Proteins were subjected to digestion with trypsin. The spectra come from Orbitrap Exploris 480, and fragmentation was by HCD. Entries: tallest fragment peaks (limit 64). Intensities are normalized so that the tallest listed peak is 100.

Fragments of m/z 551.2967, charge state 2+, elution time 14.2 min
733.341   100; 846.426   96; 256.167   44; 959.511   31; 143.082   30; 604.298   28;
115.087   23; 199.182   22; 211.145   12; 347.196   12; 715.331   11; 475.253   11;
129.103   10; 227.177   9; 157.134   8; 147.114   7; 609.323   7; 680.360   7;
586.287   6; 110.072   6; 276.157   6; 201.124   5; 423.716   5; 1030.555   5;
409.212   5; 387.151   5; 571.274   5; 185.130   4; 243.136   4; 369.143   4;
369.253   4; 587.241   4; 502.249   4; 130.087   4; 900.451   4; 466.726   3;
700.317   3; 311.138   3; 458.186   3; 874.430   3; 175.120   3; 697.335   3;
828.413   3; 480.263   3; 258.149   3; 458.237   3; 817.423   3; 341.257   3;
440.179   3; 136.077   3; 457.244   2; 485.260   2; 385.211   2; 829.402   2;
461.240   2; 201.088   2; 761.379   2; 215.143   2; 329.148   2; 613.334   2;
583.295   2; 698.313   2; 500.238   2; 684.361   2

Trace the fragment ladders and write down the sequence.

The 2+ precursor at m/z 551.2967 corresponds to a neutral mass of 1100.579 Da.

y series, read from the C-terminus, starting from water plus a proton (19.018):
y1 147.114: +128.096 = K
y2 276.157: +129.043 = E
y3 347.196: +71.039 = A
y4 475.253: +128.057 = Q
y5 604.298: +129.045 = E
y6 733.341: +129.043 = E
y7 846.426: +113.085 = L/I
y8 959.511: +113.085 = L/I
y9 1030.555: +71.044 = A
Between the last y ion and the whole peptide (MH+): 71.03 = A

b ions in order from the N-terminus, measured from a proton (1.007):
b2 143.082: +142.075 = perhaps A + A
b3 256.167: +113.085 = L/I
b4 369.253: +113.086 = L/I

The sequence assigned to this spectrum is AALLEEQAEK, and its computed mass is 1100.571 Da. These steps cannot tell L from I.

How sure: 0.99
Interpreted peaks: a(2) (115.087) | y(1)-H2O (129.103) | y(1)-NH3 (130.087) | b(2) (143.082) | y(1) (147.114) | int(AL-CO) (157.134) | int(AL) (185.130) | int(LL-CO) (199.182) | int(AE) (201.088) | int(LE-CO) (215.143) | int(LL) (227.177) | int(LE) (243.136) | b(3) (256.167) | y(2)-H2O (258.149) | y(2) (276.157) | int(EQA-H2O) (311.138) | int(EQA) (329.148) | a(4) (341.257) | y(3) (347.196) | int(EEQ-H2O) (369.143) | b(4) (369.253) | int(EEQ) (387.151) | y(7)^2+ (423.716) | y(4)-H2O (457.244) | y(4) (475.253) | y(8)^2+ (480.263) | int(LLEE) (485.260) | int(LEEQ) (500.238) | y(5)-H2O (586.287) | y(5) (604.298) | b(6)-H2O (609.323) | y(6)-H2O (715.331) | y(6) (733.341) | y(7)-H2O (828.413) | y(7)-NH3 (829.402) | y(7) (846.426) | y(8) (959.511) | y(9) (1030.555)